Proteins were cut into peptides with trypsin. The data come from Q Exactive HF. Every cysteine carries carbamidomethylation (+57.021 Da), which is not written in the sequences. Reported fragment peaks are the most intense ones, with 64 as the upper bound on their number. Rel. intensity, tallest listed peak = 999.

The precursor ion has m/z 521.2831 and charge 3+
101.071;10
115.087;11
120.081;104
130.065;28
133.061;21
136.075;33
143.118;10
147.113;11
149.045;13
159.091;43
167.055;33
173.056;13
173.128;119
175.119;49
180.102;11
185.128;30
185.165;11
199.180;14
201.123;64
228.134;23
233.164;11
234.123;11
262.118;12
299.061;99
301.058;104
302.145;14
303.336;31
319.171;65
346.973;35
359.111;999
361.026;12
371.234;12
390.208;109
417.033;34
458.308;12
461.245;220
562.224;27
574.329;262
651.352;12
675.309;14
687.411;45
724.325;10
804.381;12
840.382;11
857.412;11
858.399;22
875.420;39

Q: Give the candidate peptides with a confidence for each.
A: TVINFDNAIIAAGSR, very strong, 99%

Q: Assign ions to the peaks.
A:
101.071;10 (?)
115.087;11 (?)
120.081;104 (immonium F)
130.065;28 (?)
133.061;21 (?)
136.075;33 (?)
143.118;10 (?)
147.113;11 (?)
149.045;13 (?)
159.091;43 (?)
167.055;33 (?)
173.056;13 (?)
173.128;119 (a2)
175.119;49 (y1)
180.102;11 (?)
185.128;30 (?)
185.165;11 (?)
199.180;14 (?)
201.123;64 (b2)
228.134;23 (?)
233.164;11 (?)
234.123;11 (?)
262.118;12 (?)
299.061;99 (?)
301.058;104 (?)
302.145;14 (y3-NH3)
303.336;31 (?)
319.171;65 (y3)
346.973;35 (?)
359.111;999 (?)
361.026;12 (?)
371.234;12 (?)
390.208;109 (y4)
417.033;34 (?)
458.308;12 (?)
461.245;220 (y5)
562.224;27 (?)
574.329;262 (y6)
651.352;12 (?)
675.309;14 (?)
687.411;45 (y7)
724.325;10 (?)
804.381;12 (b7)
840.382;11 (?)
857.412;11 (b8-H2O)
858.399;22 (b8-NH3)
875.420;39 (b8)